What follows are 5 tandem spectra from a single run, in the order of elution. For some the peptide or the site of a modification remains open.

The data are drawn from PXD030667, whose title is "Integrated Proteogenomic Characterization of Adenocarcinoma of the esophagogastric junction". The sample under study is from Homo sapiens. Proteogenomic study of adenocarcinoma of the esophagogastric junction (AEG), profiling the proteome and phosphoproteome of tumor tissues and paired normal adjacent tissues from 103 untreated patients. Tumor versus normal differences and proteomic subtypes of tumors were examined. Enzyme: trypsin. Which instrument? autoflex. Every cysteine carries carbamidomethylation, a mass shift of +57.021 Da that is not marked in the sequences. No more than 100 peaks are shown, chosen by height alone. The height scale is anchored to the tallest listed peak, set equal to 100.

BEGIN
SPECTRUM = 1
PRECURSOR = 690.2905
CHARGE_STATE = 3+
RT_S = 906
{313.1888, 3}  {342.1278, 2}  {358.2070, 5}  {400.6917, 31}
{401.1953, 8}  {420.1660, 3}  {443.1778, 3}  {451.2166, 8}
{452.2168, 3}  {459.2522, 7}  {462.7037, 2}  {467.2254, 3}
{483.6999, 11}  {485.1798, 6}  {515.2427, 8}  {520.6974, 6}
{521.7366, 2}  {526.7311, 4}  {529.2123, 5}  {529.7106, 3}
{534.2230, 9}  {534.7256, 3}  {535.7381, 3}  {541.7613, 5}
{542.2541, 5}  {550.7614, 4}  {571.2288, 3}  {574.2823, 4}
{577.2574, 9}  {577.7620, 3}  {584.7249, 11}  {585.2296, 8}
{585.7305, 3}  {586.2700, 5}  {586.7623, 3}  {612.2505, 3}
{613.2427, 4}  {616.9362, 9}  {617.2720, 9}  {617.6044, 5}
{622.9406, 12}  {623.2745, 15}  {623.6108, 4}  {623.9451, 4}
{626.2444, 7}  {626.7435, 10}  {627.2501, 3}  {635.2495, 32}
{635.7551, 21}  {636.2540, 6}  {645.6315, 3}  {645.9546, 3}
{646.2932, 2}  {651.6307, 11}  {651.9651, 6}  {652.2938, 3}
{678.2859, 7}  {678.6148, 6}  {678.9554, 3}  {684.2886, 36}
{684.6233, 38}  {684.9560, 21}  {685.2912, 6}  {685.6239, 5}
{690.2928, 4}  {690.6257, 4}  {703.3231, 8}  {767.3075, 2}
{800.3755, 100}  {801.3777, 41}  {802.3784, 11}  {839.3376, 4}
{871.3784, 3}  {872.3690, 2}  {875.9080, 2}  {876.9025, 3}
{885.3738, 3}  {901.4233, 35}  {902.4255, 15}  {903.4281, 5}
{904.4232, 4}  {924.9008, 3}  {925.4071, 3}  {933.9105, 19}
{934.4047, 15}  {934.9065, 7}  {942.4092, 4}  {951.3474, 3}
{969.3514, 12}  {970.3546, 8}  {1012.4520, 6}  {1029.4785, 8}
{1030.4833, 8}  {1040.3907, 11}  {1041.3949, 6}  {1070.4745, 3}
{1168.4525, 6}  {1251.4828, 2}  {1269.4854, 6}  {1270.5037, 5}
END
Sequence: DSPSKSS[Phospho]AEAQTPEDTPNK [moderate]; alternatively DSPSKS[Phospho]SAEAQTPEDTPNK [very low]; alternatively DSPS[Phospho]KSSAEAQTPEDTPNK [very low]
Protein: Trans-Golgi network integral membrane protein 2 (TGOLN2, O43493)
Peaks accounted for (top candidate):
int(PED): 342.1278
y3: 358.2070
y7^2: 400.6917
y7^2 M+1: 401.1953
int(TPED): 443.1778
y8^2: 451.2166
y4: 459.2522
b9^2: 485.1798
b5: 515.2427
b10^2: 520.6974
b11-98^2: 535.7381
y10-18^2: 541.7613
y10-17^2: 542.2541
y10^2: 550.7614
y5: 574.2823
b11^2: 584.7249
b11^2 M+1: 585.2296
b11^2 M+2: 585.7305
b12-98^2: 586.2700
y17^3: 622.9406
y17^3 M+1: 623.2745
y17^3 M+2: 623.6108
y17^3 M+3: 623.9451
b12-18^2: 626.2444
b12-17^2: 626.7435
b12-17^2 M+1: 627.2501
b12^2: 635.2495
b12^2 M+1: 635.7551
b12^2 M+2: 636.2540
parent-18^3: 684.2886
parent-18^3 M+1: 684.6233
parent-18^3 M+2: 684.9560
parent-18^3 M+3: 685.2912
parent^3: 690.2928
parent^3 M+1: 690.6257
y6: 703.3231
y7: 800.3755
y7 M+1: 801.3777
y7 M+2: 802.3784
b9-98: 871.3784
y16^2: 885.3738
y8: 901.4233
y8 M+1: 902.4255
y8 M+2: 903.4281
y17-18^2: 924.9008
y17-18^2 M+1: 925.4071
y17^2: 933.9105
y17^2 M+1: 934.4047
y17^2 M+2: 934.9065
b10-98: 942.4092
b9-18: 951.3474
b9: 969.3514
b9 M+1: 970.3546
y9-17: 1012.4520
y9: 1029.4785
y9 M+1: 1030.4833
b10: 1040.3907
b10 M+1: 1041.3949
b11-98: 1070.4745
b11: 1168.4525
b12-18: 1251.4828
b12: 1269.4854

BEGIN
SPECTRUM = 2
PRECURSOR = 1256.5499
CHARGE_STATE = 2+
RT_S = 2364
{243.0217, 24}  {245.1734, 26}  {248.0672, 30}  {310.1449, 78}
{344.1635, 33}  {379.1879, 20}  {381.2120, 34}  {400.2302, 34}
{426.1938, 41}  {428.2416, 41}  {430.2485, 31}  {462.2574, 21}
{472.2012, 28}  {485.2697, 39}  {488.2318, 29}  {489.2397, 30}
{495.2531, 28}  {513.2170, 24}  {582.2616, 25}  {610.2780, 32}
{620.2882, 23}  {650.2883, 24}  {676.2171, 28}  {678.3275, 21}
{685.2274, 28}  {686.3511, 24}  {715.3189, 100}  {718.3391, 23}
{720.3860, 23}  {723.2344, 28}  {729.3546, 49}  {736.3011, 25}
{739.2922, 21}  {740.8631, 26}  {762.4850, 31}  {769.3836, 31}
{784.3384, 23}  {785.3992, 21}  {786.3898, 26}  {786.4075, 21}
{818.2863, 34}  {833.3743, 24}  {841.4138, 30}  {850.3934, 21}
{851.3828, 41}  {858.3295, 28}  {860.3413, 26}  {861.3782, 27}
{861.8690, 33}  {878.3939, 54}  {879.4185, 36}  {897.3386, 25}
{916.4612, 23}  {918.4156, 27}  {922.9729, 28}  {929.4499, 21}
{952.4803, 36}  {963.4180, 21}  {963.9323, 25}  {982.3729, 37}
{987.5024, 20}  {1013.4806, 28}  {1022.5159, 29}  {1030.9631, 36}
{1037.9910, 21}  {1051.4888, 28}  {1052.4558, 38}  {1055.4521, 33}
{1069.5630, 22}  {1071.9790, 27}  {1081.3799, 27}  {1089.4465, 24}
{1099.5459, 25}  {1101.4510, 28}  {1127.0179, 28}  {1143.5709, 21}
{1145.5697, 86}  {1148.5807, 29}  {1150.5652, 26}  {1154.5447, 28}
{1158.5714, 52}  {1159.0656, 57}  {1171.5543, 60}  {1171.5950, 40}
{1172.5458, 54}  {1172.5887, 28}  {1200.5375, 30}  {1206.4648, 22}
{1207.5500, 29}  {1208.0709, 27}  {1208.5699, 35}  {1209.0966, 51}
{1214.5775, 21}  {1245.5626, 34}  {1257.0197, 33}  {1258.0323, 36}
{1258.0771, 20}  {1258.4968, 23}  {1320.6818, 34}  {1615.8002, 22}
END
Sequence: EVQDKDYPLT[Phospho]PPPS[Phospho]PTVDEPK [high]
Monoisotopic mass: 2511.0859 Da | Explained intensity: 15% | Protein: Intermembrane lipid transfer protein VPS13D (VPS13D, Q5THJ4)
Peaks accounted for:
b4: 472.2012
y4: 488.2318
b6: 715.3189
y7: 785.3992
y7 M+1: 786.4075
y15-98^2: 850.3934
b7: 878.3939
b17-98^2: 963.9323
y11-98: 1145.5697
b10-98: 1171.5543
parent-98^2: 1207.5500

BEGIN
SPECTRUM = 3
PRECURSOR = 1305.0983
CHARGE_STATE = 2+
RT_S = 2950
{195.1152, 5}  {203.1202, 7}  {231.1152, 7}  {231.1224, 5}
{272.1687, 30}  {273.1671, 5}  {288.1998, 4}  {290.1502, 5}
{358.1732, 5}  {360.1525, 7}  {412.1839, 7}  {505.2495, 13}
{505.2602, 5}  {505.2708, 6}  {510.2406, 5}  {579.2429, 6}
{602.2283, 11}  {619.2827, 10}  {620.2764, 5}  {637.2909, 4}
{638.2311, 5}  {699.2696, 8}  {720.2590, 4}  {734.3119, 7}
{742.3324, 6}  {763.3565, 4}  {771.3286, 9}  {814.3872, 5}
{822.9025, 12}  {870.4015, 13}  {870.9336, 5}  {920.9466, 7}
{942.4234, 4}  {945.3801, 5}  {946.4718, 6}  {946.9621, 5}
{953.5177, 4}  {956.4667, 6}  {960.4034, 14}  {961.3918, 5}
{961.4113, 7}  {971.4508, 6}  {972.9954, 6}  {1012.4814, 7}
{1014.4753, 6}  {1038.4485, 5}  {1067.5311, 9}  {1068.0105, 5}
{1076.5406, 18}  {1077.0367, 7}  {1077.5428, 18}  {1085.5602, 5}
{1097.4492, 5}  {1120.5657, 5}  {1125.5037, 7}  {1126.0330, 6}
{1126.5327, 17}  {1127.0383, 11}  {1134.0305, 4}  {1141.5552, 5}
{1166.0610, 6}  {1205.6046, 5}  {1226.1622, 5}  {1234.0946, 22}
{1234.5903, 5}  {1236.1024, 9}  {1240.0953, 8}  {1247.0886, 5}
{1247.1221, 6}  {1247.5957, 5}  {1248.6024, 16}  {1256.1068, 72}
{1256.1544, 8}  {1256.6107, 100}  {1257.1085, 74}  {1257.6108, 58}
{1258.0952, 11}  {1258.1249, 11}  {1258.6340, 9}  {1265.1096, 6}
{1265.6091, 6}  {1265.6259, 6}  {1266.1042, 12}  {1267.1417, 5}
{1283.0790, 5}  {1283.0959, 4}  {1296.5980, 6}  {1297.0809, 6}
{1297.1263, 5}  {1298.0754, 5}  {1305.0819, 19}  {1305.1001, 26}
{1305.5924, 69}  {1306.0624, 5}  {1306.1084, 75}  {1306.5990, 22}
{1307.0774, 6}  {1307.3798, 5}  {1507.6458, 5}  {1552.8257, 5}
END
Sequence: MVEPENAVTITPLRPEDDYS[Phospho]PR [very high]
Monoisotopic mass: 2608.1880 Da | Explained intensity: 52% | Protein: Protein scribble homolog (SCRIB, Q14160)
Peaks accounted for:
a2: 203.1202
b2: 231.1152
y2: 272.1687
b3: 360.1525
y4: 602.2283
y5-98: 619.2827
y6-98: 734.3119
b7: 771.3286
b8: 870.4015
y15-98^2: 870.9336
b17^2: 946.9621
y8-98: 960.4034
y8-98 M+1: 961.4113
b9: 971.4508
y17^2: 1012.4814
y18-18^2: 1068.0105
y19-98^2: 1076.5406
y19-98^2 M+1: 1077.0367
y19-98^2 M+2: 1077.5428
y19^2: 1125.5037
parent-98^2: 1256.1068
parent-98^2 M+1: 1256.6107
parent-98^2 M+2: 1257.1085
parent-98^2 M+3: 1257.6108
parent-17^2: 1296.5980
parent^2: 1305.1001
parent^2 M+1: 1305.5924
y12-18: 1507.6458

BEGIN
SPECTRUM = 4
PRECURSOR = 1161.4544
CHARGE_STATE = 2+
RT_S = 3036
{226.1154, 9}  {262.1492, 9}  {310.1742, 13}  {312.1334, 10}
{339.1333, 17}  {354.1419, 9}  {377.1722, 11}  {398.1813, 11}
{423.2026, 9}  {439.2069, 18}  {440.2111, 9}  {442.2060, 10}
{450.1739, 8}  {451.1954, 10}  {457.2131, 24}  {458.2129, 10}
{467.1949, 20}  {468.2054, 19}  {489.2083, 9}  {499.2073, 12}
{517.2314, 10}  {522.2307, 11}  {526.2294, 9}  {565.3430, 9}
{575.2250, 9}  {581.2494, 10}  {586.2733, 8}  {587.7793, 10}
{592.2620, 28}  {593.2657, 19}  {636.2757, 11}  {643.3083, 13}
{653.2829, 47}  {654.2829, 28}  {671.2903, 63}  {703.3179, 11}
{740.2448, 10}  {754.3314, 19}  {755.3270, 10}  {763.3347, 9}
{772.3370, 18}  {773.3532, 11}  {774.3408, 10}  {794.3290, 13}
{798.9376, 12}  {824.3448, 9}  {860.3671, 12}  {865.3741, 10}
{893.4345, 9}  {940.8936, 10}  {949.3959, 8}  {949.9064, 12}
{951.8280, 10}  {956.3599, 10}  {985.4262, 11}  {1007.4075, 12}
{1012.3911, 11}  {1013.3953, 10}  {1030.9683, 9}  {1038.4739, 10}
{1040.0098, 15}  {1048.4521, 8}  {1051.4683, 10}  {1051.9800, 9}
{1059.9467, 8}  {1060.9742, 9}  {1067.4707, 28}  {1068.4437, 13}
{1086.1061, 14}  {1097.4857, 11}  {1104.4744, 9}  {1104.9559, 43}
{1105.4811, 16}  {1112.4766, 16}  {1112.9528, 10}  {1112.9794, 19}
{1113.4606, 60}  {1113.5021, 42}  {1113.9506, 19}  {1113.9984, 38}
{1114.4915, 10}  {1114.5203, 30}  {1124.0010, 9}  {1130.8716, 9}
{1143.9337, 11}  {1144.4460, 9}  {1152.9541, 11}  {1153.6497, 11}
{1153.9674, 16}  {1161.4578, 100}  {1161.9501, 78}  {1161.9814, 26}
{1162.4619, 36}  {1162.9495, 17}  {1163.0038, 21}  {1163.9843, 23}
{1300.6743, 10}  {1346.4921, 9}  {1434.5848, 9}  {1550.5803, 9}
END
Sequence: GPGSWWTSTESLCS[Phospho]NASGDSR [moderate]; alternatively GPGSWWTSTES[Phospho]LCSNASGDSR [very low]
Protein: KN motif and ankyrin repeat domain-containing protein 2 (KANK2, Q63ZY3)
Peaks accounted for (top candidate):
y2: 262.1492
y3: 377.1722
b5-18: 467.1949
y6: 592.2620
y6 M+1: 593.2657
b6-18: 653.2829
b6-18 M+1: 654.2829
b6: 671.2903
b7-18: 754.3314
b7: 772.3370
y17^2: 1012.3911
y10-98: 1048.4521
parent-98^2: 1112.4766
parent-98^2 M+1: 1112.9794
parent-17^2: 1152.9541
parent^2: 1161.4578
parent^2 M+1: 1161.9501
parent^2 M+2: 1162.4619
y14: 1550.5803

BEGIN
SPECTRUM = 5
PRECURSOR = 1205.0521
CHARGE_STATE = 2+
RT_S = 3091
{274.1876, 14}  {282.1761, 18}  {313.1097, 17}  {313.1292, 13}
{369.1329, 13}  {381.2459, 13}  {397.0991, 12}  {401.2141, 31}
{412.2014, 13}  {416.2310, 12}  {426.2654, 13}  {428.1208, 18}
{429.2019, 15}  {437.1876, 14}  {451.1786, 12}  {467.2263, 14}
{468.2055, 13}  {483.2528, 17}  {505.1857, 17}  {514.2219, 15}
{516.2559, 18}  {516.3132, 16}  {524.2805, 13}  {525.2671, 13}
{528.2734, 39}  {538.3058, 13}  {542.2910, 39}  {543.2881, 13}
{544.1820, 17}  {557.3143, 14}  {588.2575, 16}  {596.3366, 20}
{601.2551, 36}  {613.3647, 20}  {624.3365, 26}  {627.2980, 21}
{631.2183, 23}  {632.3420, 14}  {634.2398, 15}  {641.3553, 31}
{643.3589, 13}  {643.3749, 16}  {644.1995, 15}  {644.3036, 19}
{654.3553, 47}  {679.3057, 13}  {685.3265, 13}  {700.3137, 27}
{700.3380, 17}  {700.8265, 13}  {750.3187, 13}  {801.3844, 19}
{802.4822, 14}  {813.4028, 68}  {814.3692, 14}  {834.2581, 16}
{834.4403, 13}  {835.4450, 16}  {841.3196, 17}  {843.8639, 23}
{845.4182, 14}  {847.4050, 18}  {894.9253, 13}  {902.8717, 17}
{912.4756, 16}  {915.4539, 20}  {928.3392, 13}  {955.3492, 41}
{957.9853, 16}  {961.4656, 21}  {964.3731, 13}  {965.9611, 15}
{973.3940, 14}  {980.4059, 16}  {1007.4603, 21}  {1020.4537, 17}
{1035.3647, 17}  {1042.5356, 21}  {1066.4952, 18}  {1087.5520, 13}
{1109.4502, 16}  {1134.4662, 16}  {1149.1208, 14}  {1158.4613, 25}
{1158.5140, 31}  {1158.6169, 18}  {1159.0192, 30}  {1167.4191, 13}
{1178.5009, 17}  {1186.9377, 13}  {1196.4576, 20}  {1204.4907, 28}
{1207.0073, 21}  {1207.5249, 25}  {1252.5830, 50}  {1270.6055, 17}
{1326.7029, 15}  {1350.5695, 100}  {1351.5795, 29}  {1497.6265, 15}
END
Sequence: IVSQNVGDVFPGIQDSGQDT[Phospho]PR [moderate]; alternatively IVSQNVGDVFPGIQDS[Phospho]GQDTPR [very low]
Protein: Zinc finger and BTB domain-containing protein 20 (ZBTB20, Q9HC78)
Peaks accounted for (top candidate):
b3-18: 282.1761
int(VFPG): 401.2141
b5-18: 524.2805
b5-17: 525.2671
b5: 542.2910
a6: 613.3647
b6-17: 624.3365
b6: 641.3553
y13-98^2: 700.3380
b8: 813.4028
b9: 912.4756
y8: 955.3492
y12-98: 1252.5830
b13: 1326.7029
y12: 1350.5695
y12 M+1: 1351.5795
y13: 1497.6265